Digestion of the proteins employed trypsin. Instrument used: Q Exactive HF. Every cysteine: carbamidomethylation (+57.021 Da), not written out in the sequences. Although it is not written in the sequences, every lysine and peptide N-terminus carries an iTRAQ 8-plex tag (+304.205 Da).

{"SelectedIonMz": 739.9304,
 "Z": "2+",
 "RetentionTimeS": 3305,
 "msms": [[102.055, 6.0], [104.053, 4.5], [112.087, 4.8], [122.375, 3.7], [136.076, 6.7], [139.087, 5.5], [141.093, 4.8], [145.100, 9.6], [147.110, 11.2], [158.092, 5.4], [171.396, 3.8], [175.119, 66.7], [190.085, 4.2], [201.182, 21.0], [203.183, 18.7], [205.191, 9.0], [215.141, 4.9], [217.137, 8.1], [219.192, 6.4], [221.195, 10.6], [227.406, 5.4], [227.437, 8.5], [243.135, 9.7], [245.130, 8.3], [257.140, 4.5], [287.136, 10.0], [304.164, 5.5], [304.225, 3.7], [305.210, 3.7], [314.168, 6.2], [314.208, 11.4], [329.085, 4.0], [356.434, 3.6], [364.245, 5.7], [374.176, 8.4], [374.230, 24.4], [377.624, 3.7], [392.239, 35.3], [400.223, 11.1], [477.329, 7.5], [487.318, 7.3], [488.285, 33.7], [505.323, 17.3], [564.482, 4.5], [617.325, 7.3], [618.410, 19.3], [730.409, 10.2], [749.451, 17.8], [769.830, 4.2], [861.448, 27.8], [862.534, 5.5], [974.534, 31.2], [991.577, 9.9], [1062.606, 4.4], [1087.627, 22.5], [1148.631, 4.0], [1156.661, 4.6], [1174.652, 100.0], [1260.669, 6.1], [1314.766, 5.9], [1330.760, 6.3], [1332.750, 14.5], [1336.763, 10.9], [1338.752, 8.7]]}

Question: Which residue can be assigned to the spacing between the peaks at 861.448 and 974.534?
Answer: Gap: 113.086 | Match: leucine or isoleucine (L/I) | Residue mass: 113.084

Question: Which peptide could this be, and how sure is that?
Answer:
#1 SIIMLEALER, very strong, 99%

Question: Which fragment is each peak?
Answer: imm(E) at 102.055 | imm(M) at 104.053 | imm(R-NH3) at 112.087 | y1-NH3 at 158.092 | y1 at 175.119 | int IM-CO at 217.137 | int LE at 243.135 | int IM at 245.130 | y2-NH3 at 287.136 | y2 at 304.164 | cleaved tag at 305.210 | int LEA at 314.168 | a1 at 364.245 | int MLE at 374.176 | b1 at 392.239 | y3-NH3 at 400.223 | a2 at 477.329 | b2-H2O at 487.318 | y4 at 488.285 | b2 at 505.323 | y5 at 617.325 | b3 at 618.410 | y6 at 730.409 | b4 at 749.451 | y7 at 861.448 | b5 at 862.534 | y8 at 974.534 | b6 at 991.577 | b7 at 1062.606 | y9 at 1087.627

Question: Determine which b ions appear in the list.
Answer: b1, b2, b3, b4, b5, b6 and b7.

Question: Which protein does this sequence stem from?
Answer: Small nuclear ribonucleoprotein G (A0A452ED04), residues 66 to 75.

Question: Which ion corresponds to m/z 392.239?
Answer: The ion b1 gives the peak at m/z 392.239; it corresponds to the first residue (S), charge 1+.

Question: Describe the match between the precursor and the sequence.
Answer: Error -1.3 ppm vs. calculated m/z 739.9313.